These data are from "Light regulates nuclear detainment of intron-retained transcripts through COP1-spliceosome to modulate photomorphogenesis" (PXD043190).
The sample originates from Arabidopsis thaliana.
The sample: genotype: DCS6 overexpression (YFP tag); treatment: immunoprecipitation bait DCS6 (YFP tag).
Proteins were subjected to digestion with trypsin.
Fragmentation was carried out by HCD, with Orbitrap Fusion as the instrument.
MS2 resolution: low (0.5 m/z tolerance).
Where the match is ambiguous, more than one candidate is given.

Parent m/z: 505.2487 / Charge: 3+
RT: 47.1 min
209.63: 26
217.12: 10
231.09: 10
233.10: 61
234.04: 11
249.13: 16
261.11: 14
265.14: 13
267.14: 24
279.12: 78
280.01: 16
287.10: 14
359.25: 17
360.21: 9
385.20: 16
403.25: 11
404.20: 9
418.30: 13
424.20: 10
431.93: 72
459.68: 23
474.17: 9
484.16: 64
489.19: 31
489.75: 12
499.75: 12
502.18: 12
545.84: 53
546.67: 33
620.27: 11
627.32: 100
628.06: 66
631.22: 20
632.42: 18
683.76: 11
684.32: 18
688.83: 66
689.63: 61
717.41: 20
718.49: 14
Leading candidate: M(ox)LYLDTLDDSRR
Certainty: 0.99
Modifications: oxidation on M1; Explained intensity: 36%; Bond coverage: 6 of 11; Termini: one end was not made by the enzyme; Residues the ladder does not order: T6-D9, S10-R12
Annotation:
y3: 418.30
y3++: 209.63
y7++: 431.93
y8++: 489.19
y9++: 545.84
y10++: 627.32
y11++: 684.32
b2: 261.11
b3: 424.20
a2: 233.10